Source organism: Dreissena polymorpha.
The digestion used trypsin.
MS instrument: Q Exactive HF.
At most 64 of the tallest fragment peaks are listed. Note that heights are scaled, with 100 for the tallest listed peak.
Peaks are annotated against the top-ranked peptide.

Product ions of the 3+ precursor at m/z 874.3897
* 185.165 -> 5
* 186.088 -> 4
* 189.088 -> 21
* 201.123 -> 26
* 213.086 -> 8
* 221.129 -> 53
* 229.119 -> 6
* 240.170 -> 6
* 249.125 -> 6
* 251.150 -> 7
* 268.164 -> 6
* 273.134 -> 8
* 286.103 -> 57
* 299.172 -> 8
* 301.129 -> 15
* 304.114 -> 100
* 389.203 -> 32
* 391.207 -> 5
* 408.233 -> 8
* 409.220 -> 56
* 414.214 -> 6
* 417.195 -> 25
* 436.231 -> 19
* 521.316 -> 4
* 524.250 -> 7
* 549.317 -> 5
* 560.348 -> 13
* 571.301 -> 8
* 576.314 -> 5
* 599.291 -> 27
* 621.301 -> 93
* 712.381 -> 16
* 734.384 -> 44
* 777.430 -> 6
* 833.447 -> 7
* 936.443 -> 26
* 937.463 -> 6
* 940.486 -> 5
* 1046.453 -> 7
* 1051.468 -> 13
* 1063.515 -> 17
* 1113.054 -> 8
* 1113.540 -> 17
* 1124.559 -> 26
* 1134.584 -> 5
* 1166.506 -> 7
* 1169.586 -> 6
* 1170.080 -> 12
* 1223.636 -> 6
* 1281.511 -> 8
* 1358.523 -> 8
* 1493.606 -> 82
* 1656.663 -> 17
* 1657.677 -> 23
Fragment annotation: 186.088 int(GQ), 189.088 b2, 201.123 int(DI-CO), 213.086 int(PD), 229.119 int(DI), 251.150 int(LH), 273.134 int(HY-CO), 286.103 b3-H2O, 299.172 int(IGQ), 301.129 int(HY), 304.114 b3, 389.203 a4, 391.207 y3-H2O, 409.220 y3, 414.214 int(LHY), 417.195 b4, 436.231 int(GQLH), 524.250 y4, 621.301 y5, 734.384 y6, 936.443 y8, 1046.453 y18++, 1051.468 y9, 1166.506 y10, 1281.511 y11, 1493.606 y13, 1656.663 y14, 1657.677 y14 isotope
Possible identities: {"TSDIIGQLHYPDDDDSDIPDYAR": "99%"}
Mods: none; Molecular formula: C112H165N29O44; Calculated monoisotopic mass: 2620.1565 Da; Precursor error: -3.5 ppm; Explained intensity: 72%